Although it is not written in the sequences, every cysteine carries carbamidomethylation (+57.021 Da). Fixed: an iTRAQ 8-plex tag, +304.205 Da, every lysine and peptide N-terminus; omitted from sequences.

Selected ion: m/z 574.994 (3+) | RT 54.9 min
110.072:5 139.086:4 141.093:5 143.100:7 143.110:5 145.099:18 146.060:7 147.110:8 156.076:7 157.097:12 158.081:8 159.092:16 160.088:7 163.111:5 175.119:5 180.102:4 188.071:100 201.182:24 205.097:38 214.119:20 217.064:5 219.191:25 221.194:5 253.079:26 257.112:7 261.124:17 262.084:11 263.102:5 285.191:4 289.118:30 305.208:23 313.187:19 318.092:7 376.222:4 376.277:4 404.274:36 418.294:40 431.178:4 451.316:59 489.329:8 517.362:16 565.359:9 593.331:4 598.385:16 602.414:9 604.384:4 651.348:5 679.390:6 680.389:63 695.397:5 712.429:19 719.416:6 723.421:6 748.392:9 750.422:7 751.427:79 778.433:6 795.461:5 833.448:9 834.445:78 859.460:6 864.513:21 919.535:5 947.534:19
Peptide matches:
- LFDAIM[Oxidation]NFK (confidence 0.99)
PTMs: oxidation on M6
Formula: C66[13C]14H127N17[15N]2O20S
Calculated mass: 1721.9636 Da
Matched intensity: 30%
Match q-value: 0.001
Measured neutral mass: 1721.960 Da
Fragment ions:
b4 751.427
b3 680.389
y1 451.316
b1 418.294
b5 864.513
y3 712.429
y2 598.385
b2 565.359
y4 859.460
y3-NH3 695.397
y4-CH4SO 795.461

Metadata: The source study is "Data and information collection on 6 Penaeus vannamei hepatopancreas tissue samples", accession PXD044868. The sample was obtained from Penaeus vannamei. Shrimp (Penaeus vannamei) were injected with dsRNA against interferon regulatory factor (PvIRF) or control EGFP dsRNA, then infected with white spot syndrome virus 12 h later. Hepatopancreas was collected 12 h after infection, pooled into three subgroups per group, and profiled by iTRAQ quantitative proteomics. Sample details: material: hepatopancreas; treatment: white spot syndrome virus infection; time: 12 h post infection. Digestion was done with trypsin. MS used: Q Exactive HF.